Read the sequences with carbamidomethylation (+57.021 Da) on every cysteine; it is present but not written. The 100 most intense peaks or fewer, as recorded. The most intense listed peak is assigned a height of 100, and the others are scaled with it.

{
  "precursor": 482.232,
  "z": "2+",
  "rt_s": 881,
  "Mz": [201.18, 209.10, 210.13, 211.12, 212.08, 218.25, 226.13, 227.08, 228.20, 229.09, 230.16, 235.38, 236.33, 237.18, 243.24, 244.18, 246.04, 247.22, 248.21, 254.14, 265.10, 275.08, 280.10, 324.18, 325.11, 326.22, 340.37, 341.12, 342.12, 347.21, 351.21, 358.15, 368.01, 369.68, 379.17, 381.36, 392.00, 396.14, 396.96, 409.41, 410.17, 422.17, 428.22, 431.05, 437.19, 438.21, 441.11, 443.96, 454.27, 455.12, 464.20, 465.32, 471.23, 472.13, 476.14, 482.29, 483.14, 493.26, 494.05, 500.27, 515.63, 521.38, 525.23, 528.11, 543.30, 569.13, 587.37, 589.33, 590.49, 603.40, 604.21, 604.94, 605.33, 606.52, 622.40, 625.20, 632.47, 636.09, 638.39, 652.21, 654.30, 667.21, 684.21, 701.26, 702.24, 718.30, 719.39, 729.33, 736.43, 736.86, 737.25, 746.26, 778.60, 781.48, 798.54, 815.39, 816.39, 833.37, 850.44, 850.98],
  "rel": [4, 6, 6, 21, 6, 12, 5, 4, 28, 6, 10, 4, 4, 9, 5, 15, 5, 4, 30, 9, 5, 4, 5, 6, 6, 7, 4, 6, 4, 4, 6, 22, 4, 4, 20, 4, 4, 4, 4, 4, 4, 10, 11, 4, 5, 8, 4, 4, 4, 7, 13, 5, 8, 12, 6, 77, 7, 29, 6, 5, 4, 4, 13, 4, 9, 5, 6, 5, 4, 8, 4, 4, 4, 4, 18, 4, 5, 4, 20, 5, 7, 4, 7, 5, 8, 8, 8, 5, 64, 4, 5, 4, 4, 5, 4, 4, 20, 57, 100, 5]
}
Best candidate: INNENMTK, probability 0.99
PTMs: none
Theoretical neutral mass: 962.4491 Da
Cleavages seen: 6 of 7
Residues the ladder does not order: T7-K8
Interpreted peaks:
* 850.44 = y7
* 736.43 = y6
* 833.37 = y7-NH3
* 248.21 = y2
* 493.26 = y4
* 228.20 = b2
* 211.12 = b2-NH3
* 379.17 = y3
* 622.40 = y5
* 230.16 = y2-H2O
* 471.23 = b4
* 719.39 = y6-NH3
* 324.18 = b3-H2O
* 210.13 = b2-H2O
* 454.27 = b4-NH3

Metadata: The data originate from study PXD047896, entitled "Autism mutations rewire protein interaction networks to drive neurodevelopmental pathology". Origin (species): Homo sapiens. Sample details: method: Orbitrap Fusion Lumos, label-free. Digestion of the proteins employed trypsin. Method used for fragmentation: HCD. Low-resolution MS/MS; allow 0.5 m/z on fragment masses.